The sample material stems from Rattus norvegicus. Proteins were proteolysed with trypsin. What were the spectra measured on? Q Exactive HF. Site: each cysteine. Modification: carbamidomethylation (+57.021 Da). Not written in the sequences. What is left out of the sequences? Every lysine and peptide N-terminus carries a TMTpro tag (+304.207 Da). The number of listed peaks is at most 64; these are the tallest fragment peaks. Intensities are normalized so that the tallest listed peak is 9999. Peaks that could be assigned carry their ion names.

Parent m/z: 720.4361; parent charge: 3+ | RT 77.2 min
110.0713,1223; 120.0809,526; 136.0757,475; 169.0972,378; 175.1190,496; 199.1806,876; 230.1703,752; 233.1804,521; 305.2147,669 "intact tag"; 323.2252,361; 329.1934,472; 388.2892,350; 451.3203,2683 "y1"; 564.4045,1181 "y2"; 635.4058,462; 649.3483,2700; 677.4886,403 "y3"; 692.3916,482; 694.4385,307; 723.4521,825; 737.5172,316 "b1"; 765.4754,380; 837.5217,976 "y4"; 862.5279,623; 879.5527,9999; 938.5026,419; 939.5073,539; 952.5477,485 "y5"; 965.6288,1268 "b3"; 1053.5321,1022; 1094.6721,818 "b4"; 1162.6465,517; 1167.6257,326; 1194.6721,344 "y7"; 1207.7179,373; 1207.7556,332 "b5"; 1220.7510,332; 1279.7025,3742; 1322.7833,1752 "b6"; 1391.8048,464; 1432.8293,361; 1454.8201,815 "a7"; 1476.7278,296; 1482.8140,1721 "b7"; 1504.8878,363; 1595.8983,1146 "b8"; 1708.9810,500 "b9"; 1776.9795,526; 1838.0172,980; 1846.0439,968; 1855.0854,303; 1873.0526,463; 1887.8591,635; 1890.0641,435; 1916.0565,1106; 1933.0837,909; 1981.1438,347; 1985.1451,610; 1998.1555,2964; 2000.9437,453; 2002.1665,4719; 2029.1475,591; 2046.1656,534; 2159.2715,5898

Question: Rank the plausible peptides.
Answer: KLDELDCLIK
Confidence in the match: 0.99